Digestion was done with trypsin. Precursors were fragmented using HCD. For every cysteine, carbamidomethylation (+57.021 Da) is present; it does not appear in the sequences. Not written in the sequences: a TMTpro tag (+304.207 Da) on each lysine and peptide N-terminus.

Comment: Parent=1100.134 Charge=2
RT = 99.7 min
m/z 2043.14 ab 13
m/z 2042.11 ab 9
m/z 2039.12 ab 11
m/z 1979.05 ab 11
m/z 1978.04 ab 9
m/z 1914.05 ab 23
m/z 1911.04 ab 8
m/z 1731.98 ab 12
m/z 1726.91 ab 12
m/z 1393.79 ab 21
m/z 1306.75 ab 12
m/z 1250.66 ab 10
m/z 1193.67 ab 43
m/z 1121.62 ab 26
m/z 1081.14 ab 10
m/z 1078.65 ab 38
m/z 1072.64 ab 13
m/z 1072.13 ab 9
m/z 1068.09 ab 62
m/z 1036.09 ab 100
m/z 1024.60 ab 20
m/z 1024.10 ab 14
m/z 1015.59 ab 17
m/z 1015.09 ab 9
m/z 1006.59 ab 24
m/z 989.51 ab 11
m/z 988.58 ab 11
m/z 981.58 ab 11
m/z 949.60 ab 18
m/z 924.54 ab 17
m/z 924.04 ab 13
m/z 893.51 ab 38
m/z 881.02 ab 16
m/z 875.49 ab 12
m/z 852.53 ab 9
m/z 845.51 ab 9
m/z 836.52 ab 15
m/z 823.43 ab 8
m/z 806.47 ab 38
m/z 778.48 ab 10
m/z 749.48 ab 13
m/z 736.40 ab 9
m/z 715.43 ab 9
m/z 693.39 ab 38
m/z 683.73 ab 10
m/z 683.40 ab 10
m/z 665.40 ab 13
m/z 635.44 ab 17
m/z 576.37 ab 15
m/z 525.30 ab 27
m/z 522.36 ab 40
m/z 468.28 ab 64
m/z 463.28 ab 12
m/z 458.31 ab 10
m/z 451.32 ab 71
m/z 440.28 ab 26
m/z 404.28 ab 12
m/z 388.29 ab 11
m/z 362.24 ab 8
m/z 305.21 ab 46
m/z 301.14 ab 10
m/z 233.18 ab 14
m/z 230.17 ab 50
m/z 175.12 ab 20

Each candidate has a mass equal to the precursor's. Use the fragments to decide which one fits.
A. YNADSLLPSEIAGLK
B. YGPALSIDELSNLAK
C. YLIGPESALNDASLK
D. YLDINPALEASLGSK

B, YGPALSIDELSNLAK. b and y ion matches: 3 for A, 19 for B, 3 for C and 3 for D.

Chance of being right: 99%
Matched peaks: y1 = 451.32, b1 = 468.28, tag ion = 305.21, y8 = 1193.67, y2 = 522.36, b5 = 806.47, b6 = 893.51, b4 = 693.39, y7 = 1078.65, b2 = 525.30, b8 = 1121.62, a1 = 440.28, b7 = 1006.59, y10 = 1393.79, y6 = 949.60, y3 = 635.44, y5 = 836.52, a4 = 665.40, y4 = 749.48, b6-H2O = 875.49, y9 = 1306.75, y14 = 1731.98, b7-H2O = 988.58, b9 = 1250.66, a5 = 778.48